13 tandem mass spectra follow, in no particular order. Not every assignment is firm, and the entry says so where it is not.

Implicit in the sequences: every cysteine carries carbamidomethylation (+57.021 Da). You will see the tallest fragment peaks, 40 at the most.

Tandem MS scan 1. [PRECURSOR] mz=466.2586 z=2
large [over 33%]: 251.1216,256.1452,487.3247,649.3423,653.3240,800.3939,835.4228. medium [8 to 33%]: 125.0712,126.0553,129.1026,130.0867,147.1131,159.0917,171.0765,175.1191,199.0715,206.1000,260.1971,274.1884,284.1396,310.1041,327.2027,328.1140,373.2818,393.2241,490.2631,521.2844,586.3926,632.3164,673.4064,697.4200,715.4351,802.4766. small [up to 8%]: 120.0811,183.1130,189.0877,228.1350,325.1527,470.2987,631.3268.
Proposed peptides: {"ESEVNLLK": "confident, 99%"}
Theoretical neutral mass: 930.5022 Da
Annotated peaks: 129.1026 y1-H2O | 130.0867 y1-NH3 | 147.1131 y1 | 189.0877 a2 | 199.0715 b2-H2O | 260.1971 y2 | 327.2027 internal VNL | 328.1140 b3-H2O | 373.2818 y3 | 393.2241 y7-NH3++ | 470.2987 y4-NH3 | 487.3247 y4 | 586.3926 y5 | 697.4200 y6-H2O | 715.4351 y6

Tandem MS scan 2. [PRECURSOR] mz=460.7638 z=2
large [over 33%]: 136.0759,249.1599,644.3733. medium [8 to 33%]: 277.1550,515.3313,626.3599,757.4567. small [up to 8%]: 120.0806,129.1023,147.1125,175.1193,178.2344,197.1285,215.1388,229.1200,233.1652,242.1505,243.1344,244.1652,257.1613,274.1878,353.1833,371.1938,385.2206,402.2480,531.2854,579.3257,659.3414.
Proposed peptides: {"YLELQVR": "probable, 95%"}
Theoretical neutral mass: 919.5127 Da
Annotated peaks: 136.0759 Y immonium | 175.1193 y1 | 215.1388 internal LE-CO | 242.1505 internal LQ | 243.1344 internal LE | 249.1599 a2 | 257.1613 y2-NH3 | 274.1878 y2 | 277.1550 b2 | 353.1833 internal ELQ-H2O | 371.1938 internal ELQ | 385.2206 y3-NH3 | 402.2480 y3 | 515.3313 y4 | 626.3599 y5-H2O | 644.3733 y5 | 757.4567 y6

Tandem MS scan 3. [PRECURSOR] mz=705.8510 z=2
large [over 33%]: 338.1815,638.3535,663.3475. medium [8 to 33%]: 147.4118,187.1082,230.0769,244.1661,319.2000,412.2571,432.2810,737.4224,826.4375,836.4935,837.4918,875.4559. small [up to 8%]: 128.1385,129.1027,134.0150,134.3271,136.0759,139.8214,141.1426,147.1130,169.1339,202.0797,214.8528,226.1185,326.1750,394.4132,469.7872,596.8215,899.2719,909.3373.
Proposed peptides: not identified

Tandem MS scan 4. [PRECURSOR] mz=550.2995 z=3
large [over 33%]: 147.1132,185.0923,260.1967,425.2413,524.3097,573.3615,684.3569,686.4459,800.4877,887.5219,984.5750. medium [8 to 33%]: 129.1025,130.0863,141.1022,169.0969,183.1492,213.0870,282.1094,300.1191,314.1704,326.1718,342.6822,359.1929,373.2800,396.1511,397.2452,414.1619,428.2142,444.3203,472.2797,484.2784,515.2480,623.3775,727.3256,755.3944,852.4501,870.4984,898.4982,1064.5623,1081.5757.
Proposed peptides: no confident match

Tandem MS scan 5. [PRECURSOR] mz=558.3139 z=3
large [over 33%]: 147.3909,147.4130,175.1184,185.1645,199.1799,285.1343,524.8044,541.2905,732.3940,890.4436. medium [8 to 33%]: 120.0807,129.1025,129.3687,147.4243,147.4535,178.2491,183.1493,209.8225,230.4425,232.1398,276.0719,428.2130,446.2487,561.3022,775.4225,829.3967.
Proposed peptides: unknown

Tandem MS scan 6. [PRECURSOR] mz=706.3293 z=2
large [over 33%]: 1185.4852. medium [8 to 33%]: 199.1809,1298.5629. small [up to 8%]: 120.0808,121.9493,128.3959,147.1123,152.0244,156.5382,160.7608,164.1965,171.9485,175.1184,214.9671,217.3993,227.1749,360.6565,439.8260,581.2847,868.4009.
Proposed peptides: unknown

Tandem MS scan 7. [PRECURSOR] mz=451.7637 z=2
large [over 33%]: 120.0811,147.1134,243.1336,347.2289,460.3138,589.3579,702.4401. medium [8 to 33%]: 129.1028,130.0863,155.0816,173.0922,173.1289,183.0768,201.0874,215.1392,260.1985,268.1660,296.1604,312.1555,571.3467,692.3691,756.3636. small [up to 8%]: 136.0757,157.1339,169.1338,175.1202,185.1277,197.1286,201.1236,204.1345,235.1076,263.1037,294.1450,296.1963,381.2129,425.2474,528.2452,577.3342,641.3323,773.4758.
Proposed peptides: {"EALEISLK": "confident, 99%"}
Theoretical neutral mass: 901.5120 Da
Annotated peaks: 129.1028 y1-H2O | 130.0863 y1-NH3 | 147.1134 y1 | 157.1339 internal AL-CO | 173.0922 a2 | 173.1289 internal IS-CO | 183.0768 b2-H2O | 185.1277 internal AL | 201.0874 b2 | 201.1236 internal IS | 215.1392 internal LE-CO | 243.1336 internal LE | 260.1985 y2 | 296.1604 b3-H2O | 347.2289 y3 | 460.3138 y4 | 571.3467 y5-H2O | 589.3579 y5 | 702.4401 y6 | 773.4758 y7

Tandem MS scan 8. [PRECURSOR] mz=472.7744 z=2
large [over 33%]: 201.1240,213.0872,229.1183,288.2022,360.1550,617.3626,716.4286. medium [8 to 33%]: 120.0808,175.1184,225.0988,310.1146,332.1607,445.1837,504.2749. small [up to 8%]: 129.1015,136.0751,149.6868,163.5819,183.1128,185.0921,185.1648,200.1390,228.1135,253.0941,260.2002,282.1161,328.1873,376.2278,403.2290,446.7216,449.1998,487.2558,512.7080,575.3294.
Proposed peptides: {"DLVLTDIR": "probable, 95%"}
Theoretical neutral mass: 943.5338 Da
Annotated peaks: 175.1184 y1 | 201.1240 a2 | 229.1183 b2 | 288.2022 y2 | 328.1873 b3 | 403.2290 y3 | 487.2558 y4-NH3 | 504.2749 y4 | 617.3626 y5 | 716.4286 y6

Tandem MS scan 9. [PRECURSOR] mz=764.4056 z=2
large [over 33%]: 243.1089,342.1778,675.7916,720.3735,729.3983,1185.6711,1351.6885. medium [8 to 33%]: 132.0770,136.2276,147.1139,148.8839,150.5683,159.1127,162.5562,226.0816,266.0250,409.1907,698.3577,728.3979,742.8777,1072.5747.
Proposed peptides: no confident match

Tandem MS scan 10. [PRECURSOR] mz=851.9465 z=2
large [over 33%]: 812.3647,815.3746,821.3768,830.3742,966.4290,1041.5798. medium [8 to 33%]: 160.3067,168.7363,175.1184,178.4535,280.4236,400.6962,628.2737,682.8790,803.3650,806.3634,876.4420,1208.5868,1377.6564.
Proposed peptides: no peptide assigned

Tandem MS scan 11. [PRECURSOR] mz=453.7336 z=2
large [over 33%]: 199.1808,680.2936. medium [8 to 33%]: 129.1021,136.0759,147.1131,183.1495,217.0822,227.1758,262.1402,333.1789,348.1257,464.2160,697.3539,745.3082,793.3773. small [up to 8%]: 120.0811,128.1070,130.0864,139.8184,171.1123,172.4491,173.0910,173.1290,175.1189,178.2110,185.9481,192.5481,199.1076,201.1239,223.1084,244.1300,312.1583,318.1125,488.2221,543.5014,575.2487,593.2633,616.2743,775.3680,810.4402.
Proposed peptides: {"LLSEMADK": "confident, 99%"}
Theoretical neutral mass: 905.4528 Da
Annotated peaks: 129.1021 y1-H2O | 130.0864 y1-NH3 | 147.1131 y1 | 173.1290 internal LS-CO | 199.1808 a2 | 201.1239 internal LS | 217.0822 internal SE | 227.1758 b2 | 244.1300 y2-H2O | 262.1402 y2 | 318.1125 internal MAD | 333.1789 y3 | 348.1257 internal SEM | 464.2160 y4 | 575.2487 y5-H2O | 593.2633 y5 | 680.2936 y6 | 775.3680 y7-H2O | 793.3773 y7

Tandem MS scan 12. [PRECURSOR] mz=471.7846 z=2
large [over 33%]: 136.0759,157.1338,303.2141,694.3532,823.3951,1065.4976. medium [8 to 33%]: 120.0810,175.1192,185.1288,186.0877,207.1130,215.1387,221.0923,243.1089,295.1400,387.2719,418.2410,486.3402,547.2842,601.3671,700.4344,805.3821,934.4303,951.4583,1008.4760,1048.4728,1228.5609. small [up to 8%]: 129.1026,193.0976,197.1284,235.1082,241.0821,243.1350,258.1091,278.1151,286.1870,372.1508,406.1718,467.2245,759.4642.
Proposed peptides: {"ELVDVIVR": "probable, 90%"}
Theoretical neutral mass: 941.5546 Da
Annotated peaks: 175.1192 y1 | 215.1387 a2 | 243.1350 b2 | 387.2719 y3 | 486.3402 y4 | 601.3671 y5 | 700.4344 y6

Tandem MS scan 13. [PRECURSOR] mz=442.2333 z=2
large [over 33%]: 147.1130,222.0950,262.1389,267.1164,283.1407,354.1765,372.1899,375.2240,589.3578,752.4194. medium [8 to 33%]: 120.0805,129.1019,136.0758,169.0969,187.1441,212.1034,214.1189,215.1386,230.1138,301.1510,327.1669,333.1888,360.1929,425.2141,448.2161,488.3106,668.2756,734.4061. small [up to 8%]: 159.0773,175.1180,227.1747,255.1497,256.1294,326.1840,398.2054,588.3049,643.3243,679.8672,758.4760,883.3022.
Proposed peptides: {"MYTILDK": "confident, 98%"}
Theoretical neutral mass: 882.4521 Da
Annotated peaks: 129.1019 y1-H2O | 136.0758 Y immonium | 147.1130 y1 | 187.1441 internal TI-CO | 215.1386 internal TI | 227.1747 internal IL | 262.1389 y2 | 267.1164 a2 | 375.2240 y3 | 488.3106 y4 | 589.3578 y5 | 734.4061 y6-H2O | 752.4194 y6

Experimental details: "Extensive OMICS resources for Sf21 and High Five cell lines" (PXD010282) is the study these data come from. The study covers Spodoptera frugiperda and Trichoplusia ni. Digestion was done with trypsin. Charge deconvolution was applied to those fragments whose charge was readable.